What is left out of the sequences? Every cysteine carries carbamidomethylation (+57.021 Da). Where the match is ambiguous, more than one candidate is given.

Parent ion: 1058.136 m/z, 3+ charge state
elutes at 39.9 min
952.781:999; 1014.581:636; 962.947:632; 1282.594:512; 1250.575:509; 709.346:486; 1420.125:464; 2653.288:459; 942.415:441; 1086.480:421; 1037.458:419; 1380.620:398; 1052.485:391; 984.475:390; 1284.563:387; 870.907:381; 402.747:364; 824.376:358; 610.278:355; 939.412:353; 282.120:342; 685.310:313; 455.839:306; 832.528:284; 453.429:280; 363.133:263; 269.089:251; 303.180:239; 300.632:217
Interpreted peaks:
- 282.120: GHS internal
- 303.180: y2
- 610.278: y4
- 709.346: y5
- 824.376: y6
- 1052.485: b20++
- 1282.594: y22++
- 1284.563: y10
Putative peptide: TTM(ox)GSDGFSGLNHIM(ox)IGHSQMNDVCFQR
Confidence in the match: 0.90
Chemical formula: C130H202N40O45S4; Calculated mass: 3171.3631 Da; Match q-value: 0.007; Protein match: Nucleoprotein (NP, A0A6G9JWQ2); Position in protein: 184-211; Protein's organism: Influenza B

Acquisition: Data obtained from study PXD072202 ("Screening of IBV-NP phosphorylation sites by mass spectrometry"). The study's record names Influenza B virus and Influenza B virus (B/Yamanashi/61/2008). Sample conditions: strain: B/Yamanashi/61/2008; extract: in-gel tryptic digest. The digestion used trypsin. The peptides were measured on Q Exactive.